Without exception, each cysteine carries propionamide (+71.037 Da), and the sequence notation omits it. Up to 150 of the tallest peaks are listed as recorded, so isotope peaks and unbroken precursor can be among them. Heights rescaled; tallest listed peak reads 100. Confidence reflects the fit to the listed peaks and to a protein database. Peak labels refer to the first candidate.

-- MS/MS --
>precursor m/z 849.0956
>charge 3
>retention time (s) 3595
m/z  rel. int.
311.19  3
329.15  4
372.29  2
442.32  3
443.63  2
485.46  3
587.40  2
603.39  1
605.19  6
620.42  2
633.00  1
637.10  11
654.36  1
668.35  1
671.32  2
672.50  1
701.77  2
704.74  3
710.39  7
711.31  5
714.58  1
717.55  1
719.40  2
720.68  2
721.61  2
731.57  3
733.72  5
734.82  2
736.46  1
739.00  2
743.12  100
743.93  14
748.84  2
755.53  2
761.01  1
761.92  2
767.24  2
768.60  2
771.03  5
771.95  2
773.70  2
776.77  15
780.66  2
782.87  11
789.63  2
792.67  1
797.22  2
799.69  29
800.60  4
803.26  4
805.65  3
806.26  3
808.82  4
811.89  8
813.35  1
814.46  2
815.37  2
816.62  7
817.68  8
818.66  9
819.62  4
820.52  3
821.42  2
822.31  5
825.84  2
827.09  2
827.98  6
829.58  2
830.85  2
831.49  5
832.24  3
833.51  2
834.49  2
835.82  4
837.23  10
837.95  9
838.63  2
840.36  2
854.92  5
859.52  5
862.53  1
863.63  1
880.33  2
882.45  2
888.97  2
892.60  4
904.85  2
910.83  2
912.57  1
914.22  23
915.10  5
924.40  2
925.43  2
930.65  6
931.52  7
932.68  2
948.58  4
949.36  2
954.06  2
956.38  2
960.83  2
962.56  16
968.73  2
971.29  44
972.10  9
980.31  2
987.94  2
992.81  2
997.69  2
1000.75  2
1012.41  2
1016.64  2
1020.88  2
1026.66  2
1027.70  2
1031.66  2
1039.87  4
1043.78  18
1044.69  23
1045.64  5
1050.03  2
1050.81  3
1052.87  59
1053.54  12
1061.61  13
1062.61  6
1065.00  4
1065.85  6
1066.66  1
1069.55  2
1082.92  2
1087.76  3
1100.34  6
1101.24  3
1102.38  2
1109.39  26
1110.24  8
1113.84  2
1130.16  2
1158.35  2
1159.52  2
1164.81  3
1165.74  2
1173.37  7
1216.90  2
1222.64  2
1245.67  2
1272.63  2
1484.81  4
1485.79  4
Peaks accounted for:
y5 485.46
y7 671.32
y8 818.66
y12 1272.63
y12 2+ 637.10
y14 1484.81
y14 2+ 743.12
y15 2+ 799.69
y17 2+ 914.22
y18 2+ 971.29
y19 2+ 1052.87
y20 2+ 1109.39
y21 3+ 782.87
b3 329.15
b4 442.32
b6 719.40
b8 948.58
b9 1061.61
b19 2+ 1087.76
b3-H2O 311.19
y21-H2O 3+ or y21-NH3 3+ 776.77
y19-H2O 2+ or b9-H2O 1043.78
y8 M+1 819.62
b9 M+1 1062.61
Call: ISQLYNTQIPDGM(+15.99)HIFGELPAGK
Certainty: near certain, 99%
Lower-ranked matches: none close
Chemical formula: C114H177N29O35S | Calculated mass: 2544.2683 Da | Precursor mass error: -1.3 ppm | Bond coverage: 12 of 22 | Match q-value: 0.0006 | Stretches of unproven order: I1-S2, T7-Q8, P10-D11, G12-I15, G17-E18, P20-K23

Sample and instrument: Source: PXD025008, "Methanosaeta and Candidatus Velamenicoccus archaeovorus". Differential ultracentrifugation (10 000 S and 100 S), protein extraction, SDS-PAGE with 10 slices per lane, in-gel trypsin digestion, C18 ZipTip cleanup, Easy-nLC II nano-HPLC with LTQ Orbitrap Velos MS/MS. Proteins were digested with trypsin. Spectra were acquired by CID fragmentation; the instrument was LTQ Orbitrap Velos. Fragments were measured at unit resolution, so match them within 0.5 m/z.